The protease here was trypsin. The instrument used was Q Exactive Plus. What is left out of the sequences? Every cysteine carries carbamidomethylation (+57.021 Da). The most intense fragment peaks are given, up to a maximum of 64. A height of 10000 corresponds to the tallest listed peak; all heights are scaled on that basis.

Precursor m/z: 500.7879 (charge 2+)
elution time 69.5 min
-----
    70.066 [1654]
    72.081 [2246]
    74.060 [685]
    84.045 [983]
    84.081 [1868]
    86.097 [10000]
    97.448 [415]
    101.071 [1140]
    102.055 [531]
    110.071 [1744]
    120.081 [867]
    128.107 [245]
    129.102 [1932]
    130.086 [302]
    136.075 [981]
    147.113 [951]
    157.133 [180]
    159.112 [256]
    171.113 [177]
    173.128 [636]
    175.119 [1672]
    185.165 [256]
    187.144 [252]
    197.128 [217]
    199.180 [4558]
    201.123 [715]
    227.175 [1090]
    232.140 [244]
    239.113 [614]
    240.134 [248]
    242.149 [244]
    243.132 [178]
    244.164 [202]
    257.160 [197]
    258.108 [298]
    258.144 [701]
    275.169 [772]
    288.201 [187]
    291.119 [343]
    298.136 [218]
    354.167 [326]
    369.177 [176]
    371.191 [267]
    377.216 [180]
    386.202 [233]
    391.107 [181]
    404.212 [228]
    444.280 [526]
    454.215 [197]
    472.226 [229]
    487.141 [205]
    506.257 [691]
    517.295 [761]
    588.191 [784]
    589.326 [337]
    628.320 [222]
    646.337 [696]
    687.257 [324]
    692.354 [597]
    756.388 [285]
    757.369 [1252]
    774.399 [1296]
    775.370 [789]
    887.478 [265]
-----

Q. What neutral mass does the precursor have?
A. The m/z less the proton mass (1.00728), all multiplied by 2, is 999.561 Da.

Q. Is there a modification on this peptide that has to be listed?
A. The answer is no.

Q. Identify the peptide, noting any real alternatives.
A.
- LLQELEQK (99%)

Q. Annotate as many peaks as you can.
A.
84.05,imm(E-H2O)
84.08,imm(K-NH3)
86.10,imm(L/I)
101.07,imm(Q)
102.06,imm(E)
129.10,y1-H2O
130.09,y1-NH3
147.11,y1
199.18,a2
227.18,b2
242.15,internal LQ
243.13,internal EL
257.16,y2-H2O
258.11,internal QE
258.14,y2-NH3
275.17,y2
371.19,internal LQE
386.20,y3-H2O
404.21,y3
517.30,y4
628.32,y5-H2O
646.34,y5
756.39,y6-H2O
757.37,y6-NH3
774.40,y6
887.48,y7

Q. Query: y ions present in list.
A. y1, y2, y3, y4, y5, y6 and y7.

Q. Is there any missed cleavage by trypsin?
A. There are none.